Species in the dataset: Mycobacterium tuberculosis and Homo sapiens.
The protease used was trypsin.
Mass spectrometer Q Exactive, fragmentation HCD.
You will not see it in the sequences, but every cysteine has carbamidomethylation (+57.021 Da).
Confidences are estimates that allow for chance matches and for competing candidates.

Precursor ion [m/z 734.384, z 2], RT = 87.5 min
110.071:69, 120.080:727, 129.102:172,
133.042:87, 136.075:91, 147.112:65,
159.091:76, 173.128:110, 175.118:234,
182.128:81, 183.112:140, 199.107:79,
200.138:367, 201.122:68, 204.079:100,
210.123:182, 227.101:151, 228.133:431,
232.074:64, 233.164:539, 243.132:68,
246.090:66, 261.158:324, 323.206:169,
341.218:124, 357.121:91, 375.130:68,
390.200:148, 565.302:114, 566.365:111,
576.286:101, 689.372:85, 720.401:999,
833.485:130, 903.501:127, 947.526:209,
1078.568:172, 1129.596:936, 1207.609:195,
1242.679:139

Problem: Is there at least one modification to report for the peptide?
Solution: No, nothing to report.

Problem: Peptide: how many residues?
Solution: Its length is 12 residues.

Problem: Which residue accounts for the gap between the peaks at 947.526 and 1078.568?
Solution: Here the gap is 131.042, a match for methionine (M) with its residue mass of 131.040.

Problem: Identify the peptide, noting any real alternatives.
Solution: FLEMNIPYSVVR
Probability correct: 0.99

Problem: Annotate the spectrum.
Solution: 720.40 is y6; 120.08 is imm(F); 233.16 is a2; 228.13 is internal-NI; 200.14 is internal-NI-CO; 261.16 is b2; 175.12 is y1; 947.53 is y8; 1207.61 is y10; 1078.57 is y9; 390.20 is b3; 833.49 is y7; 136.08 is imm(Y); 357.12 is internal-EMN-H2O; 375.13 is internal-EMN; 243.13 is internal-LE; 246.09 is internal-MN

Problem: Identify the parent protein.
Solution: Complement C5 (C5, P01031, Homo sapiens), residues 824 to 835.